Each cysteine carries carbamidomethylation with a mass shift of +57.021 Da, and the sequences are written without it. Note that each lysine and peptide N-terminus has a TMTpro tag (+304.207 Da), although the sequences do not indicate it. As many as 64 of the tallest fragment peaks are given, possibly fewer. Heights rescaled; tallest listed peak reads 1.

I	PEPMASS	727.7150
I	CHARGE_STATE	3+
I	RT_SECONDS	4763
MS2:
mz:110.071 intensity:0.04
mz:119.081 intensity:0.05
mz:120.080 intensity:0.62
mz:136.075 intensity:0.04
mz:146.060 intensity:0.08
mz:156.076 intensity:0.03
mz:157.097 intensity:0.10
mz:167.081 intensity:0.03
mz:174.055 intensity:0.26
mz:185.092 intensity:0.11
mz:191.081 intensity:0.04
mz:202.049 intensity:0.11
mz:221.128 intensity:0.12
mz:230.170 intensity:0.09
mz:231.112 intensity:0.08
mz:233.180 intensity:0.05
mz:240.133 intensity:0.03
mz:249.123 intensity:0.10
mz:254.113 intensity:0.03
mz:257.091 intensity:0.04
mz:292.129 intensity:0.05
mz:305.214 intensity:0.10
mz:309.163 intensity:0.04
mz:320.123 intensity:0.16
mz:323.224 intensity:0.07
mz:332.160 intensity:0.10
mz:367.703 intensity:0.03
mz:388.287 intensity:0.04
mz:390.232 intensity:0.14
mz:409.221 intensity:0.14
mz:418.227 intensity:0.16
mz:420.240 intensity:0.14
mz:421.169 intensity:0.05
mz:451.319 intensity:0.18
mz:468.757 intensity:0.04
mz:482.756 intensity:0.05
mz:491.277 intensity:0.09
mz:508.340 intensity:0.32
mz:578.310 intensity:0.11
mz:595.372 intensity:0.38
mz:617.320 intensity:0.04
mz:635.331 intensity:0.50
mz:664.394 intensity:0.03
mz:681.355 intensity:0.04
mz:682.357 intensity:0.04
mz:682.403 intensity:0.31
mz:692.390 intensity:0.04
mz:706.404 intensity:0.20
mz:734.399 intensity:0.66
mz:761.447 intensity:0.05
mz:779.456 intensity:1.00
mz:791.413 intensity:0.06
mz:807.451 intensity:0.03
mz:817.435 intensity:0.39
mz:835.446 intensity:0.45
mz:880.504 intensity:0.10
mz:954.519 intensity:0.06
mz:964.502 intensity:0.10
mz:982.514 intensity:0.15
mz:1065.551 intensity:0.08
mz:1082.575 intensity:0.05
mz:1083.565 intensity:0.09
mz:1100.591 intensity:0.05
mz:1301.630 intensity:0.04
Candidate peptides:
#1 DASGVTFTW(+31.99)TPSSGK [90%]
Explained intensity: 80%
Protein match: Immunoglobulin heavy constant alpha 1 (IGHA1, P01876)
Location: 154-168
Taxon: Homo sapiens
Measured neutral mass: 2180.123 Da
Interpreted peaks:
* 120.080 = F immonium
* 157.097 = int. GV
* 167.081 = int. PS-H2O
* 185.092 = int. PS
* 221.128 = int. TF-CO
* 231.112 = int. TF-H2O
* 249.123 = int. TF
* 292.129 = int. TW(+31.99)-CO
* 305.214 = intact tag
* 320.123 = int. TW(+31.99)
* 390.232 = y_5^2+
* 420.240 = b_1
* 421.169 = int. TW(+31.99)T
* 451.319 = y_1
* 491.277 = b_2
* 508.340 = y_2
* 578.310 = b_3
* 595.372 = y_3
* 617.320 = b_4-H2O
* 635.331 = b_4
* 664.394 = y_4-H2O
* 682.403 = y_4
* 706.404 = a_5
* 734.399 = b_5
* 761.447 = y_5-H2O
* 779.456 = y_5
* 807.451 = a_6
* 817.435 = b_6-H2O
* 835.446 = b_6
* 880.504 = y_6
* 954.519 = a_7
* 964.502 = b_7-H2O
* 982.514 = b_7
* 1065.551 = b_8-H2O
* 1083.565 = b_8
* 1301.630 = b_9

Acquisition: organism=Homo sapiens. enzyme=trypsin. MS/MS on Orbitrap Exploris 480, fragmentation by HCD.